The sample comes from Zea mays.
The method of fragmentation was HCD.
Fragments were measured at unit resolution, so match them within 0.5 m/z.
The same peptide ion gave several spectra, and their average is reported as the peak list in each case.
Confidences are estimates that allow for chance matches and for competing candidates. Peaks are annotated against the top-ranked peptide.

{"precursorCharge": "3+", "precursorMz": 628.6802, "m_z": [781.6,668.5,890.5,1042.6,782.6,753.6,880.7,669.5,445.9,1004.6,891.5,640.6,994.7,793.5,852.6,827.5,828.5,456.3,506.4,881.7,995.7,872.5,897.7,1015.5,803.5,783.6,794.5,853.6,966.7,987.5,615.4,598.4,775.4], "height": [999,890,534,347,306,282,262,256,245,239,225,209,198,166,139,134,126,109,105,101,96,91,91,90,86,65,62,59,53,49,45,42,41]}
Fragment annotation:
m/z 506.4: y4+
m/z 793.5: y7+
m/z 890.5: y8+
m/z 445.9: y8++
m/z 1004.6: y9+
m/z 456.3: b4+
m/z 668.5: b6+
m/z 781.6: b7+
m/z 880.7: b8+
m/z 994.7: b9+
m/z 775.4: y7-H2O+
m/z 872.5: y8-H2O+
m/z 987.5: y9-NH3+
m/z 753.6: a7+
m/z 966.7: a9+
m/z 669.5: b6+ iso1
m/z 782.6: b7+ iso1
m/z 794.5: y7+ iso1
m/z 881.7: b8+ iso1
m/z 891.5: y8+ iso1
m/z 995.7: b9+ iso1
Possible sequences:
  RGLELVLVNPTGEVMEK | 90%
Formula: C82H142N22O26S; Intensity explained: 79%